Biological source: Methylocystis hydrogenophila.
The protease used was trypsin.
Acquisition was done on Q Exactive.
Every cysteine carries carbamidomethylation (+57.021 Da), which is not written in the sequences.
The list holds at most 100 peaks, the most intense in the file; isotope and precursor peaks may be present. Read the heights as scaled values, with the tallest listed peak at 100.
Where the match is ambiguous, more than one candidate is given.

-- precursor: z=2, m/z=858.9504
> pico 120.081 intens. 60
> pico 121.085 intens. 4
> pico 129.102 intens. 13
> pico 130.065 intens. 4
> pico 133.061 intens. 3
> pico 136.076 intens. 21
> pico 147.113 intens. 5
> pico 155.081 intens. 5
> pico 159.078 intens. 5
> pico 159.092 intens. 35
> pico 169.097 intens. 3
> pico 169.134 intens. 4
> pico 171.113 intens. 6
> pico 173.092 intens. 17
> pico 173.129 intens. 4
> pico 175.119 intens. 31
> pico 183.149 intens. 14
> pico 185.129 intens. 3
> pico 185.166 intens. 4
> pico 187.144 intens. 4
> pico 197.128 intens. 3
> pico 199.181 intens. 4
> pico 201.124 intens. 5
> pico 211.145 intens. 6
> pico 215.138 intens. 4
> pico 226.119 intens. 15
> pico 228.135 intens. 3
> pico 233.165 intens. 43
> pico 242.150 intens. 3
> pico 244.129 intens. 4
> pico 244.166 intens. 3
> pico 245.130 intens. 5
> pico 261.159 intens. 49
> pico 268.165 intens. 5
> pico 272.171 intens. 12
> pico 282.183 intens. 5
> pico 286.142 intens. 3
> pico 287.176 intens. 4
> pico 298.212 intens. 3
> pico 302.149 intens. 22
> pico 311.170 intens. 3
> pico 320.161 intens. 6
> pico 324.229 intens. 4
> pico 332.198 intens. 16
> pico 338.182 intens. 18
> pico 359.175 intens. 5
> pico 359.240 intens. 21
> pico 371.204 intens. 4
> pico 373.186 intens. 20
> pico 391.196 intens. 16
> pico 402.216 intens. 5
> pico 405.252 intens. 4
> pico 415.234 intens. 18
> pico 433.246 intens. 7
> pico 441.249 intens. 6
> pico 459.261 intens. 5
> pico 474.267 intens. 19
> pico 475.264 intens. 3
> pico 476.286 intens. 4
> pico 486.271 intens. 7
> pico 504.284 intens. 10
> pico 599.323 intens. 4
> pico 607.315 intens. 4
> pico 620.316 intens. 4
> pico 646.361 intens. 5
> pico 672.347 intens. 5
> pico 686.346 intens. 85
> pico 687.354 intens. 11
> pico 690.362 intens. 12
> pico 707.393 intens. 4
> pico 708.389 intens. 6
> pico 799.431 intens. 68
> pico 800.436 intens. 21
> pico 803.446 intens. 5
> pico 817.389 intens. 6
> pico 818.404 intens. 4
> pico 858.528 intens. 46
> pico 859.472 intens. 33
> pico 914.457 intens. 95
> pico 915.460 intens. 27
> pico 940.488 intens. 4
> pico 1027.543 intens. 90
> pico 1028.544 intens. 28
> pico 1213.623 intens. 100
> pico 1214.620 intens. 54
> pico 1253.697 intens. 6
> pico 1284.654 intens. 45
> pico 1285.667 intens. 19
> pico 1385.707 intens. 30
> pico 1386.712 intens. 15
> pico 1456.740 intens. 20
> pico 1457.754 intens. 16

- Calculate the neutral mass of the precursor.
  1715.886 Da, which is the difference m/z − 1.00728 multiplied by 2.

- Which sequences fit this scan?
  IFATAWLDLPDDALR
Certainty: almost certain, 99%

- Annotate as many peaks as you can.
  175.119 [y1+] | 359.240 [y3+] | 474.267 [y4+] | 686.346 [y6+] | 799.431 [y7+] | 914.457 [y8+] | 1027.543 [y9+] | 1213.623 [y10+] | 607.315 [y10++] | 1284.654 [y11+] | 1385.707 [y12+] | 1456.740 [y13+] | 261.159 [b2+] | 332.198 [b3+] | 433.246 [b4+] | 504.284 [b5+] | 690.362 [b6+] | 803.446 [b7+] | 415.234 [b4-H2O+] | 486.271 [b5-H2O+] | 672.347 [b6-H2O+] | 233.165 [a2+] | 405.252 [a4+] | 476.286 [a5+] | 155.081 [internal AT-H2O] | 173.092 [internal AT] | 183.149 [internal LP-CO] | 185.129 [internal AL] | 211.145 [internal LP] | 226.119 [internal ATA-H2O] | 244.129 [internal ATA] | 302.149 [internal FAT-H2O] | 320.161 [internal FAT] | 391.196 [internal FATA] | 120.081 [imm. F] | 159.092 [imm. W] | 121.085 [imm. F iso1] | 687.354 [y6+ iso1] | 800.436 [y7+ iso1] | 915.460 [y8+ iso1] | 1028.544 [y9+ iso1] | 1214.620 [y10+ iso1] | 1285.667 [y11+ iso1] | 1386.712 [y12+ iso1] | 1457.754 [y13+ iso1]

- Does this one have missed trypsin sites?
  Zero missed sites.

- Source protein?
  Ni/Fe hydrogenase subunit alpha (F7D13_02280, A0ABX6EES7, Methylocystis rosea), residues 387 to 401.

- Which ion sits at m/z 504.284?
  The signal at m/z 504.284 corresponds to b5+, namely the first 5 residues (IFATA), charge 1+.

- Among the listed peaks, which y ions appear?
  y1, y3, y4, y6, y7, y8, y9, y10, y11, y12 and y13.